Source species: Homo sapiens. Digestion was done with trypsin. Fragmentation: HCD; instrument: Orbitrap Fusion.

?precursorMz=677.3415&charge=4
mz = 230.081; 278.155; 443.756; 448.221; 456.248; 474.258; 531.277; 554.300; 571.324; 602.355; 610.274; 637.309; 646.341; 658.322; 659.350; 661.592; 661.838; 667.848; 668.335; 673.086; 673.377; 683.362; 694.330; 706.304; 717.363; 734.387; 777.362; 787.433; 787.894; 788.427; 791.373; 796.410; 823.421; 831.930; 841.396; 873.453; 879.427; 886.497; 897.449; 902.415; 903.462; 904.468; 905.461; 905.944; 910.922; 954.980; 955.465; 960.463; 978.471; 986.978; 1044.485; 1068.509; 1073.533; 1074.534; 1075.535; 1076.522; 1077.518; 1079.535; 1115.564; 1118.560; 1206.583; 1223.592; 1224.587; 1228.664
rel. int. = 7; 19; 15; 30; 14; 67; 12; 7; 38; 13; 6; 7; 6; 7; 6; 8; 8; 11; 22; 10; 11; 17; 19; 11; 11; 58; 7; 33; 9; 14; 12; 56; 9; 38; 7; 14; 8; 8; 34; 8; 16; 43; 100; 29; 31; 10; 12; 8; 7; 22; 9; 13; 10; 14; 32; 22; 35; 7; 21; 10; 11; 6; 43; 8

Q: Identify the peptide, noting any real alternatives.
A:
* KNGGTLYYM(ox)APEHLNDVNAKPTEK | very strong, 99%

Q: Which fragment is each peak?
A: {"y8++": 443.756, "y4-H2O": 456.248, "y4": 474.258, "y14+++": 531.277, "b6-NH3": 554.300, "b6": 571.324, "y5": 602.355, "y17+++": 658.322, "parent-NH3++++": 673.086, "y12++": 683.362, "b7-NH3": 717.363, "b7": 734.387, "y7": 787.433, "y14-NH3++": 787.894, "y14++": 796.410, "y15-NH3++": 823.421, "y15++": 831.930, "y8": 886.497, "b8": 897.449, "b16-NH3++": 902.415, "b16++": 910.922, "y17-CH4SO++": 954.980, "b17++": 960.463, "y17-NH3++": 978.471, "y17++": 986.978, "b9": 1044.485, "y18++": 1068.509, "y10": 1115.564, "y22-H2O++": 1223.592, "y11": 1228.664}

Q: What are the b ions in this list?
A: b6, b7, b8, b9, b16 and b17.